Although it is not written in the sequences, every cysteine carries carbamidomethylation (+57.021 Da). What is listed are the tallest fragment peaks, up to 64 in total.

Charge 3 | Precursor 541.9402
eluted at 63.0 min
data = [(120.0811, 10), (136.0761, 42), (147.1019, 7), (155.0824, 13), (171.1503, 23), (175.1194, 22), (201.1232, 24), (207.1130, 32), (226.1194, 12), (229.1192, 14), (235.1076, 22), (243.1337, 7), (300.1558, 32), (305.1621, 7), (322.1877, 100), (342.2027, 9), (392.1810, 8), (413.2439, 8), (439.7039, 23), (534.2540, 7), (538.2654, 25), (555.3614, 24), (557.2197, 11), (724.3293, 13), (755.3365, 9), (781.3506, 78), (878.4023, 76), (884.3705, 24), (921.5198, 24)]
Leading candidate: AYLDLAVPGADTDFR [almost certain, 99%]
Modifications: none; Formula: C73H110N18O24; Calculated mass: 1622.7940 Da; Precursor mass error: +2.9 ppm; Matched intensity: 82%; Bonds covered: 7 of 14; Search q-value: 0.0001; Protein: Proline--tRNA ligase (proS, Q57DT1); Protein's organism: Brucella abortus; Precursor neutral mass: 1622.799 Da
Assigned peaks: immonium F at 120.0811, immonium Y at 136.0761, int PG at 155.0824, y1+ at 175.1194, int LD-CO at 201.1232, a2+ at 207.1130, int PGA at 226.1194, int LD at 229.1192, b2+ at 235.1076, int DLA at 300.1558, y2-NH3+ at 305.1621, y2+ at 322.1877, int LDL at 342.2027, int YLD at 392.1810, int LDLA at 413.2439, y8++ at 439.7039, y4+ at 538.2654, int PGADTD at 557.2197, y6+ at 724.3293, y7+ at 781.3506, y8+ at 878.4023

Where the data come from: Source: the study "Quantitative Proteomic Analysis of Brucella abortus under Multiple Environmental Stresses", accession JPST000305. The origin of the sample is Brucella abortus. Recorded for this sample: strain: 104-M; material: cells. Proteins were subjected to digestion with trypsin. Data acquired on Q Exactive.